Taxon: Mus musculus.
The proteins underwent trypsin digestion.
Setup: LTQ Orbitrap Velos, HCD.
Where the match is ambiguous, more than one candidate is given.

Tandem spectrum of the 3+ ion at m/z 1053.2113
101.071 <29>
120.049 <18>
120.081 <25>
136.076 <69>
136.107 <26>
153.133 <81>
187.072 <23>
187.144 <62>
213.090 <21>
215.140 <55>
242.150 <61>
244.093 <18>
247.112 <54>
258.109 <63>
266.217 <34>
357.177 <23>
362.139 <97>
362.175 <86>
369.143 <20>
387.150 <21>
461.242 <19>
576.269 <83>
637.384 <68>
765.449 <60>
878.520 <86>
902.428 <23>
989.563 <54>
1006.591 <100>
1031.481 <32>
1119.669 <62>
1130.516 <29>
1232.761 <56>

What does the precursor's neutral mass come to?
3156.612 Da, calculated as (m/z − 1.00728) × 3.

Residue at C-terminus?
K, that is, lysine.

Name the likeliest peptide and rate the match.
TLM[Oxidation]VDPTQEVQENYNFLLQLQEELLK[Label:13C(6)]
Est. probability: 0.99
Lower-ranked matches: none in contention

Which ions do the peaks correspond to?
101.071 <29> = immonium Q
120.049 <18> = unknown
120.081 <25> = immonium F
136.076 <69> = immonium Y
136.107 <26> = y1-NH3
153.133 <81> = y1
187.072 <23> = unknown
187.144 <62> = a2
213.090 <21> = unknown
215.140 <55> = b2
242.150 <61> = int. LQ
244.093 <18> = int. EN
247.112 <54> = int. M[Oxidation]V
258.109 <63> = int. QE
266.217 <34> = y2
357.177 <23> = int. QEV
362.139 <97> = int. M[Oxidation]VD
362.175 <86> = b3
369.143 <20> = int. QEE-H2O
387.150 <21> = int. QEE
461.242 <19> = b4
576.269 <83> = b5
637.384 <68> = y5
765.449 <60> = y6
878.520 <86> = y7
902.428 <23> = b8
989.563 <54> = y8-NH3
1006.591 <100> = y8
1031.481 <32> = b9
1119.669 <62> = y9
1130.516 <29> = unknown
1232.761 <56> = y10

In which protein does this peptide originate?
FACT complex subunit SPT16 (Supt16h, Q920B9), residues 289 to 314; number of other genes with the same peptide: 1.

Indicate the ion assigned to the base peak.
Identity of m/z 1006.591: y8 - the last 8 residues (QLQEELLK), charge 1+.